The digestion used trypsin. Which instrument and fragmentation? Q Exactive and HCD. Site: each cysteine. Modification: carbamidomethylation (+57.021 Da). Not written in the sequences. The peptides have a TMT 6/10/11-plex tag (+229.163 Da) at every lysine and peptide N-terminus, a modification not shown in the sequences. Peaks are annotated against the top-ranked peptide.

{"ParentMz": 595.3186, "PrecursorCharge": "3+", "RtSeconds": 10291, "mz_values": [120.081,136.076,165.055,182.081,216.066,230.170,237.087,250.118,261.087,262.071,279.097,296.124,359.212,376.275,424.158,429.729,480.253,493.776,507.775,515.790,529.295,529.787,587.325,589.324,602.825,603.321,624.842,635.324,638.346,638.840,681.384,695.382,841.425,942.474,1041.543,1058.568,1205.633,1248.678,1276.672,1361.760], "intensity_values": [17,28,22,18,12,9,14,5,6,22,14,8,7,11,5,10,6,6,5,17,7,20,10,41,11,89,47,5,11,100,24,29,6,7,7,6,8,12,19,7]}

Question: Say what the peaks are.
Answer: y1+ +Y 182.081, y2+ +N 296.124, b1+ +E 359.212, b3+ +LD 587.325, b5++ +RD 429.729, b6++ +T 480.253, b7+ +V 1058.568, b7++ 529.787, b8+ +F 1205.633, b8++ 603.321, b9+ +A 1276.672, b9++ 638.840, b10++ +L 695.382, y2-NH3+ 279.097, b5-NH3+ 841.425, b6-NH3+ 942.474, a9+ 1248.678, imm F 120.081, imm Y 136.076, tag ion 230.170

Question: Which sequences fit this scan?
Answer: {"ELDRDTVFALVNY": "99%"}